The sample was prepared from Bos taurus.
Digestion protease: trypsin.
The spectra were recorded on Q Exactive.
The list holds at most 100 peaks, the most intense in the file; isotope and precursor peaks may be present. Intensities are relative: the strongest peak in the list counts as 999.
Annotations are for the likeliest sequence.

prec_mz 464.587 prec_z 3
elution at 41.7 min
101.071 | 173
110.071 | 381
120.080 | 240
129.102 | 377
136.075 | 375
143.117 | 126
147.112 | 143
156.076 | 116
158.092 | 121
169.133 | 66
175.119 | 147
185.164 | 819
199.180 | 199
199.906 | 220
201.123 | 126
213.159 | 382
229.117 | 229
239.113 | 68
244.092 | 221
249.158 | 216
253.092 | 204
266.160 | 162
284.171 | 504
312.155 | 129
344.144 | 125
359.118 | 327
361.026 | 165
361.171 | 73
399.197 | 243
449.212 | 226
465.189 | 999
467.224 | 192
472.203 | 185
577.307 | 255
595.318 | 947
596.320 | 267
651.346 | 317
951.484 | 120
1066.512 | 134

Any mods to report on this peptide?
No, nothing to report.

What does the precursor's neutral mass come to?
Using (m/z − 1.00728) × 3, the mass is 1390.739 Da.

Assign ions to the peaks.
595.318 is y(5); 185.164 is a(2); 284.171 is y(2); 213.159 is b(2); 110.071 is imm(H); 129.102 is y(1)-18; 359.118 is int(DDQ); 596.320 is y(5)+i; 577.307 is y(5)-18; 399.197 is y(3); 229.117 is int(ID); 449.212 is int(PVDH); 244.092 is int(DQ); 253.092 is int(DH); 472.203 is int(IDDQ); 101.071 is imm(Q); 266.160 is y(2)-18; 147.112 is y(1); 1066.512 is y(9); 312.155 is int(PVD); 201.123 is int(ID-28); 344.144 is int(IDD); 951.484 is y(8)

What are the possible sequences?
{"VIIDDQLPVDHK": "almost certain"}